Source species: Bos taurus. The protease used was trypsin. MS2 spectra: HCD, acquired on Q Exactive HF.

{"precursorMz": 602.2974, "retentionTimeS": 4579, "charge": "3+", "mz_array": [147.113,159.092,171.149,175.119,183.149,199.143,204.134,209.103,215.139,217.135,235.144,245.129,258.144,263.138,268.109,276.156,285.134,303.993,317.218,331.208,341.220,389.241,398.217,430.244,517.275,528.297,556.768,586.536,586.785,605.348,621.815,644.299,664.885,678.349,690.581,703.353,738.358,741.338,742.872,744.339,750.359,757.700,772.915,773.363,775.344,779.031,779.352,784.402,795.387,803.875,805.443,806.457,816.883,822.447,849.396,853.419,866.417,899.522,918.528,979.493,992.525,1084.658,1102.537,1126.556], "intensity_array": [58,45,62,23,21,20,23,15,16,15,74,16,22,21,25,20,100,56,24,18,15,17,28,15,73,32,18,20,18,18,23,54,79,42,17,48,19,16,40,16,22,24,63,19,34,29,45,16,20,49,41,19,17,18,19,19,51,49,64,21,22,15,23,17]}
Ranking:
- VVNNDHFLYWGEVGR [near certain]
PTMs: none
Theoretical neutral mass: 1803.8693 Da
Error: +0.6 ppm
Explained intensity: 26%
Bond coverage: 9 of 14
Protein's organism: Bos taurus
Labelled peaks: y5 517.275, a2 171.149, y7 866.417, y13^2 803.875, y6 703.353, imm. W 159.092, int. HFL 398.217, b9 1102.537, y1 175.119, y8 979.493, b2 199.143, y14^2 853.419, y7-NH3 849.396, y3 331.208, y9 1126.556